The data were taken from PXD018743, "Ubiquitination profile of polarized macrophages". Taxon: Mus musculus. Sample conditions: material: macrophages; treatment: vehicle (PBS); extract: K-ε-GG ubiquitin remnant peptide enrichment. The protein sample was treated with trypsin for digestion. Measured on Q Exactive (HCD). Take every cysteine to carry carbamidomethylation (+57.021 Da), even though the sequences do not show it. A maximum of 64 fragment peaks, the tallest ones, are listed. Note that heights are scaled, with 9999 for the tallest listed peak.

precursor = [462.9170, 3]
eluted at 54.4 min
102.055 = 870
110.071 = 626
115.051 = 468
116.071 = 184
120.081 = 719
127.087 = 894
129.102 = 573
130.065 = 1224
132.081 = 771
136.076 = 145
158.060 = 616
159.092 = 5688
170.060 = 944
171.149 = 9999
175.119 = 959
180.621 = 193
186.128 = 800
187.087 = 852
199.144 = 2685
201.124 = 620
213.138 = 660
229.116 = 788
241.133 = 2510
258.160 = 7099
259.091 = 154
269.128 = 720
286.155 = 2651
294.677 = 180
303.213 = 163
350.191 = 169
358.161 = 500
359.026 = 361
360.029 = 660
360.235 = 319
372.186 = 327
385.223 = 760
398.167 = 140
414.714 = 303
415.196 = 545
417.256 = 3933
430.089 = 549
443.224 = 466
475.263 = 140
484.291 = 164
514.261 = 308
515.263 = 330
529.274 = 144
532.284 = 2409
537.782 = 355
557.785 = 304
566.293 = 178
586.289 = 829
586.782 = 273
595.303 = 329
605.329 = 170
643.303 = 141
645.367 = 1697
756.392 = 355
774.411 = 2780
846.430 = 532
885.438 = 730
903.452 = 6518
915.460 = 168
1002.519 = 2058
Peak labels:
- y1, 175.12
- y2, 417.26
- y3, 532.28
- y4, 645.37
- y5, 774.41
- y6, 903.45
- y7, 1002.52
- b2, 199.14
- b3, 385.22
- b4, 484.29
- y5-H2O, 756.39
- y6-H2O, 885.44
- y6-H2O^2+, 443.22
- y8-NH3^2+, 586.29
- a2, 171.15
- internal VE-CO, 201.12
- internal VE, 229.12
- internal VW-CO, 258.16
- internal EE, 259.09
- internal VW, 286.16
- internal VEE, 358.16
- internal WVE, 415.20
- imm. E, 102.06
- imm. W, 159.09
First choice: VVWVEEIDK[+114.0429]R (uncertain) or VVWVEELDK[+114.0429]R (uncertain)
I/L variants: identical fragment masses.